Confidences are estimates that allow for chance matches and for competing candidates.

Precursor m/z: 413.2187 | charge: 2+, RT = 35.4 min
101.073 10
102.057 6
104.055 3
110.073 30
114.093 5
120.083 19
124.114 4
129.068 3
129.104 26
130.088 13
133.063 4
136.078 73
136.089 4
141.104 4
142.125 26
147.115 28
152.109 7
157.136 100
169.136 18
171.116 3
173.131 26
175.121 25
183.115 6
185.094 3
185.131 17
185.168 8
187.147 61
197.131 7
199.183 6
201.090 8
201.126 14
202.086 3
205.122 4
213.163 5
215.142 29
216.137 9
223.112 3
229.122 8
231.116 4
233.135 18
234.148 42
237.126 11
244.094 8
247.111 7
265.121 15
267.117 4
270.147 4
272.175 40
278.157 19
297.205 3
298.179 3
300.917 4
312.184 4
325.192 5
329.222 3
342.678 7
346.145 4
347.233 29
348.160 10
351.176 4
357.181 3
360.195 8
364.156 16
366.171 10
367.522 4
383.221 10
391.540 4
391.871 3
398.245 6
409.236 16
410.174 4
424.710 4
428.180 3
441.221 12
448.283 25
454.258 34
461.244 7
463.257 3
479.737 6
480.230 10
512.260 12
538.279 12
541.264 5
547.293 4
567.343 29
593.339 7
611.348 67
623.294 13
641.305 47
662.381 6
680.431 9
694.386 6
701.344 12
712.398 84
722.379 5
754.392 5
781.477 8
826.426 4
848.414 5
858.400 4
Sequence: AIEAYMK
Estimated probability: 99%
PTMs: none
Calculated mass: 824.4102 Da
Mass error: +15.3 ppm
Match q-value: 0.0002
Observed mass: 824.423 Da
Labelled peaks:
102.06 → imm. E
104.06 → imm. M
129.10 → y1-H2O
130.09 → y1-NH3
136.08 → imm. Y
147.12 → y1
157.14 → a2
185.13 → b2
278.16 → y2
346.15 → int EAY-H2O
364.16 → int EAY
441.22 → y3
512.26 → y4
623.29 → y5-H2O
641.31 → y5
754.39 → y6
Likely also present: M[Oxidation]IQFYEHPR (3+, m/z 412.87): y1 175.12, y2 272.18, y3 409.24, y4 538.28, y5 701.34, y6 848.41

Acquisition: Cleaved with trypsin. Fragmentation by HCD; spectra measured on Q Exactive HF-X.